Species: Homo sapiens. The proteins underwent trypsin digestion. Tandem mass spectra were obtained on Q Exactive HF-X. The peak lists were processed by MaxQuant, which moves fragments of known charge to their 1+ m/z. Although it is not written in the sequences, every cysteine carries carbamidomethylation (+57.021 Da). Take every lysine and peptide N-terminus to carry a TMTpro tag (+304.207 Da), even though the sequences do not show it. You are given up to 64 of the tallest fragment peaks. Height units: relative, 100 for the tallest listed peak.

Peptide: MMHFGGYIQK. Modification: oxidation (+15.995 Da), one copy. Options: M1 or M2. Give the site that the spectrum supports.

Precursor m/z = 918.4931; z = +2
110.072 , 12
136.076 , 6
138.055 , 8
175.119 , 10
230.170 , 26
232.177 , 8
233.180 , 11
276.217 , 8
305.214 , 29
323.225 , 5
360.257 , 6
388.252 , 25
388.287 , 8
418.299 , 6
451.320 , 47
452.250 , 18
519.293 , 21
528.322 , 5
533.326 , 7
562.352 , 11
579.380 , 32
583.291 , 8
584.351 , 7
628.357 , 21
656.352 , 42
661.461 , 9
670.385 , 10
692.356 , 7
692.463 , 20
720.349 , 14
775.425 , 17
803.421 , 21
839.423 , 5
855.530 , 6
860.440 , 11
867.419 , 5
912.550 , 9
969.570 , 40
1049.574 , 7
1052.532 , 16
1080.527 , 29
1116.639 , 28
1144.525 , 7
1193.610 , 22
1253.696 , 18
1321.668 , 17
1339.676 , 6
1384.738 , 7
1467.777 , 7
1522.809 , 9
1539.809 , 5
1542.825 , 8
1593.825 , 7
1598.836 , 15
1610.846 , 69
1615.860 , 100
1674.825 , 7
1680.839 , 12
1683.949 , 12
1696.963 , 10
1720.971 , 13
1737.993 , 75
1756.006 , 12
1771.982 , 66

b1 at 452.250 and y9 at 1384.738 can be matched with the modification on M1, but not with it on M2. It sits on M1: M[+15.9949]MHFGGYIQK.

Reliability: very strong
What each peak is:
* 110.07 = immonium H
* 136.08 = immonium Y
* 305.21 = intact tag
* 451.32 = y1
* 452.25 = b1
* 519.29 = b2-CH4SO
* 562.35 = y2-NH3
* 579.38 = y2
* 583.29 = b2
* 656.35 = b3-CH4SO
* 692.36 = a3
* 692.46 = y3
* 720.35 = b3
* 803.42 = b4-CH4SO
* 839.42 = a4
* 855.53 = y4
* 860.44 = b5-CH4SO
* 867.42 = b4
* 912.55 = y5
* 969.57 = y6
* 1080.53 = b7-CH4SO
* 1116.64 = y7
* 1144.53 = b7
* 1193.61 = b8-CH4SO
* 1253.70 = y8
* 1321.67 = b9-CH4SO
* 1384.74 = y9